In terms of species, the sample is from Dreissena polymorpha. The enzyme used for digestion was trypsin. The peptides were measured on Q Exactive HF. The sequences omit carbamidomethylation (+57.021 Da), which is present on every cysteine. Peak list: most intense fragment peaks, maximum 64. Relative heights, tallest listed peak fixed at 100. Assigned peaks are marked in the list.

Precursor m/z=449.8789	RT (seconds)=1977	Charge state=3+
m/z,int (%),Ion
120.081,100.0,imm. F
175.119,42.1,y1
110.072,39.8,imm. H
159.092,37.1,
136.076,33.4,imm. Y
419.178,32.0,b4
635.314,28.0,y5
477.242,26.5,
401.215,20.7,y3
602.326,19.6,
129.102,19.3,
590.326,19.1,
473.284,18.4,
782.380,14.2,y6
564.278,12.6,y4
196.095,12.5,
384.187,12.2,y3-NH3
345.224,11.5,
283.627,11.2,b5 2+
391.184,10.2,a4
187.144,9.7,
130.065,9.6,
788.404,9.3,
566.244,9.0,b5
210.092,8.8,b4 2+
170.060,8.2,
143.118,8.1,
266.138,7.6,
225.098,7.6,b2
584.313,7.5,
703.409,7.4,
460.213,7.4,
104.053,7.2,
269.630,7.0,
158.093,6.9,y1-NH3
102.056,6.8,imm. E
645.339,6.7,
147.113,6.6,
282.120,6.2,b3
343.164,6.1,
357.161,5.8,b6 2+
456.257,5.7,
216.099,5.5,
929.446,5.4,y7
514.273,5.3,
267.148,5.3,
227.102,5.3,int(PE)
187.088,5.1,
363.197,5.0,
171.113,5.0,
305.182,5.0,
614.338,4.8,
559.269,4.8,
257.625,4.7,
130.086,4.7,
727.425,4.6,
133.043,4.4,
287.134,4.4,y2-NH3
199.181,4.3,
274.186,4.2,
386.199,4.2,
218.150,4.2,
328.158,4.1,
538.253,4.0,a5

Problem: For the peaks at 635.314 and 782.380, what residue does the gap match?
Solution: A difference of 147.066 is observed; it matches phenylalanine (F), residue mass 147.068.

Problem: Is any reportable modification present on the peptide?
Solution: No, none.

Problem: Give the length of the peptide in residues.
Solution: 11 residues long.

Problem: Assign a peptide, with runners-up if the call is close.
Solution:
- HSGHFFAYPER	99%

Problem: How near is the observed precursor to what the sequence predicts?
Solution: The error is -0.6 ppm relative to the theoretical m/z of 449.8791.

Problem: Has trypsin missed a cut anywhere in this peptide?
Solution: None.

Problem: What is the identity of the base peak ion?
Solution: You are looking at imm. F at m/z 120.081, which corresponds to the immonium ion of phenylalanine.

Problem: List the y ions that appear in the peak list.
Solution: y1, y3, y4, y5, y6 and y7.